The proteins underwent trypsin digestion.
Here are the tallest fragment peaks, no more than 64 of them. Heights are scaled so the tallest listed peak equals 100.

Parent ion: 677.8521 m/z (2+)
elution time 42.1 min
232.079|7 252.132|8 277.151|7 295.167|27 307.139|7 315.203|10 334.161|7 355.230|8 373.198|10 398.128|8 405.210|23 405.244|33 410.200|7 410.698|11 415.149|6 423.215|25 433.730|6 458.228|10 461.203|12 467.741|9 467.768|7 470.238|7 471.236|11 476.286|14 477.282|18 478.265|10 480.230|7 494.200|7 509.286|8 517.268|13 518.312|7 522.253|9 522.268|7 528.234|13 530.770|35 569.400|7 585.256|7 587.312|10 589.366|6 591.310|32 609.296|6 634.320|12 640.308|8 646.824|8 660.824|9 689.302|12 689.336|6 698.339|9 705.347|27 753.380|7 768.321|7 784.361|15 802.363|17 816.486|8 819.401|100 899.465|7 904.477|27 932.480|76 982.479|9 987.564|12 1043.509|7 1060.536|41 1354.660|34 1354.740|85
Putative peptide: KYIADNNIQLY (confidence 99%)
Mods: none
Bond coverage: 8 of 10
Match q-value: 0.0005
Residues the ladder does not order: K1-I3
Matched peaks: 295.167 is y2, 423.215 is y3, 405.244 is b3, 476.286 is b4, 591.310 is b5, 705.347 is b6, 819.401 is b7, 410.200 is b7++, 932.480 is b8, 1060.536 is b9, 530.770 is b9++, 587.312 is b10++, 277.151 is y2-H2O, 405.210 is y3-H2O, 802.363 is b7-NH3, 458.228 is b8-NH3++, 1043.509 is b9-NH3, 522.268 is b9-NH3++, 904.477 is a8, 355.230 is int IQL